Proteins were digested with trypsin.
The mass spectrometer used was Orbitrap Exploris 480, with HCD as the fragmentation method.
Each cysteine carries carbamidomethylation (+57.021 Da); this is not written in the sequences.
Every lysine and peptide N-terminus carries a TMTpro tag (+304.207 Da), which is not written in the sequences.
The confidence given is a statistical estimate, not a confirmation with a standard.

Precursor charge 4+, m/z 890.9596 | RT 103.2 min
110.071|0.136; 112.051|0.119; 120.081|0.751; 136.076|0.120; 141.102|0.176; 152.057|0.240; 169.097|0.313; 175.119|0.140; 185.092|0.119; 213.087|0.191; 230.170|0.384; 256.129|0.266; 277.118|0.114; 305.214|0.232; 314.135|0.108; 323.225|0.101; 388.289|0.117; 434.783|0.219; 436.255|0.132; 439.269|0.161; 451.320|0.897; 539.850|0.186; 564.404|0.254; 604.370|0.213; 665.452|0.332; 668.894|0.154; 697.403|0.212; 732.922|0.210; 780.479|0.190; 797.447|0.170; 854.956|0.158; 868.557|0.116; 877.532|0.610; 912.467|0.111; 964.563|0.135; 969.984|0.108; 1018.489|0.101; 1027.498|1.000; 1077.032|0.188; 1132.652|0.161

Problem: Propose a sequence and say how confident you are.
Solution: MKPIEEGAEDDDDVFEPASPN[Deamidated]TLK
Match confidence: 99%

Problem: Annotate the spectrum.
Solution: [(120.081, "imm(F)"), (141.102, "internal PA-CO"), (169.097, "internal PA"), (185.092, "internal SP"), (213.087, "internal PN[Deamidated]"), (256.129, "internal PAS"), (277.118, "internal FE"), (305.214, "whole tag"), (314.135, "internal PN[Deamidated]T"), (434.783, "b2++"), (436.255, "b1"), (439.269, "y5++"), (451.320, "y1"), (539.850, "b4++"), (564.404, "y2"), (604.370, "b5++"), (665.452, "y3"), (668.894, "b6++"), (697.403, "b7++"), (732.922, "b8++"), (780.479, "y4"), (797.447, "b9++"), (854.956, "b10++"), (868.557, "b2"), (877.532, "y5"), (912.467, "b11++"), (964.563, "y6"), (969.984, "b12++"), (1018.489, "b13-H2O++"), (1027.498, "b13++"), (1077.032, "b14++"), (1132.652, "y8")]

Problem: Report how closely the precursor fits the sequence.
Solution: The calculated value is m/z 890.9588, and the resulting error is +0.9 ppm.